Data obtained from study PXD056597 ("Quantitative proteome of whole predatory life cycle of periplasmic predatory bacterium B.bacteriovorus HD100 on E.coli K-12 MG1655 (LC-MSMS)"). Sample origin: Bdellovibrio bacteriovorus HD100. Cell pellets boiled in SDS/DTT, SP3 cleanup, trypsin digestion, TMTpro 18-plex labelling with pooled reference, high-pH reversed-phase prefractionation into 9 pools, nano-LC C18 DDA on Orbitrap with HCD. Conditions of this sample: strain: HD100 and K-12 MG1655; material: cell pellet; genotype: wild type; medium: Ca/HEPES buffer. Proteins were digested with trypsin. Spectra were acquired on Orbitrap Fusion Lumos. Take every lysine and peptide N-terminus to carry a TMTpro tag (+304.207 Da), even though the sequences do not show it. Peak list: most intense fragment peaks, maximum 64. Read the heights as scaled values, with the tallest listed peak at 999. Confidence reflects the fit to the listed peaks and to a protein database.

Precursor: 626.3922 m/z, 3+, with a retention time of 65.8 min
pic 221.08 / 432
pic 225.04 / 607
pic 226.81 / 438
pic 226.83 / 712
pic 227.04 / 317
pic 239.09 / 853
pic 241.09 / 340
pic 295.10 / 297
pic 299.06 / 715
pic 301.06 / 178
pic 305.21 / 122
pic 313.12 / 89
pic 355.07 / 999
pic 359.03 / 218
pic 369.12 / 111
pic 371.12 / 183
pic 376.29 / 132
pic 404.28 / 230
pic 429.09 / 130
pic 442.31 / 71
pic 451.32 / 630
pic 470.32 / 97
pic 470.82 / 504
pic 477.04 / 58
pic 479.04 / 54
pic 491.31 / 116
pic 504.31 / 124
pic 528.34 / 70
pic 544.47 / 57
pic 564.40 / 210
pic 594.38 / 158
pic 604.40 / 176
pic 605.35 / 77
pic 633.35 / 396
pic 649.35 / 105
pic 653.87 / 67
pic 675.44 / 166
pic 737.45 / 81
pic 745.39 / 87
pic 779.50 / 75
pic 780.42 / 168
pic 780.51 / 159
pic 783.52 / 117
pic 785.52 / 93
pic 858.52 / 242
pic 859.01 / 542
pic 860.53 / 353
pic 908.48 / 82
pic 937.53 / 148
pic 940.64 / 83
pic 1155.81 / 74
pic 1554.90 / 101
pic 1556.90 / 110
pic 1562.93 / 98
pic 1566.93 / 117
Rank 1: VSLAFDGKK - 0.99
Modified residues: only the fixed ones
Monoisotopic mass: 1876.1604 Da
Mass error: -3.0 ppm
Explained intensity: 19%
Bonds covered: 8 of 8
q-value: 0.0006
Protein's organism: Bdellovibrio bacteriovorus
Identified fragments:
cleaved tag	305.21
a(1)	376.29
b(1)	404.28
y(2)++	442.31
y(1)	451.32
y(3)++	470.82
b(2)	491.31
y(4)++	528.34
b(3)	604.40
b(4)	675.44
y(8)++	737.45
b(6)	937.53
y(3)	940.64